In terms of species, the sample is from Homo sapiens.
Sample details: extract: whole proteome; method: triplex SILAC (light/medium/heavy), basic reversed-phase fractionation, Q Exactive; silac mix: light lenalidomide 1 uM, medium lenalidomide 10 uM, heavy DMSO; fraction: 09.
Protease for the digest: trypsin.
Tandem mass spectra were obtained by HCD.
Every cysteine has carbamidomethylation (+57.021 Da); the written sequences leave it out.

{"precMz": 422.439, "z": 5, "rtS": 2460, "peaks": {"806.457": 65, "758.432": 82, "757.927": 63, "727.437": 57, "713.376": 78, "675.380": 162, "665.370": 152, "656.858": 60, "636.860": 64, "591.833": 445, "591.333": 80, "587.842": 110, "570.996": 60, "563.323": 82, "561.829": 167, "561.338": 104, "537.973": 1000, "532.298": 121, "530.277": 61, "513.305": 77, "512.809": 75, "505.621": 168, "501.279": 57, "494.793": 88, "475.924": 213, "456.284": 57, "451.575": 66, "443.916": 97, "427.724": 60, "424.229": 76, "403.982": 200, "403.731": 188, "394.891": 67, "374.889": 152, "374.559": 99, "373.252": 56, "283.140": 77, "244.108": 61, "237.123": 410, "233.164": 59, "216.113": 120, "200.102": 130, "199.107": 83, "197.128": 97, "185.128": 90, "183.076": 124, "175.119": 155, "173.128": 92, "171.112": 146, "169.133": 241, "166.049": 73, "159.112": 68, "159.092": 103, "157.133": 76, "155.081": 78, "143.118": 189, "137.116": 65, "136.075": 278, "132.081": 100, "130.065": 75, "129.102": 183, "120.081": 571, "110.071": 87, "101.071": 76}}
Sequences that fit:
1. AQTPVPGKGPFGREELLRR	90%
Chemical formula: C93H154N30O26
Monoisotopic mass: 2107.1651 Da
Share of listed intensity explained: 34%
Backbone bonds with an ion: 7 of 18
Source protein: Rho guanine nucleotide exchange factor 2 (ARHGEF2, Q92974)
Location: 453-471
Organism: Homo sapiens
Neutral mass: 2107.159 Da
Marked peaks:
101.071 → imm. Q
120.081 → imm. F
175.119 → y1
183.076 → b2-NH3
200.102 → b2
283.140 → b3-H2O
443.916 → y11+++
505.621 → y13+++
537.973 → y14+++
570.996 → y15+++
636.860 → y10++
656.858 → y11-NH3++
665.370 → y11++
757.927 → y13++
758.432 → y13++ iso1
806.457 → y14++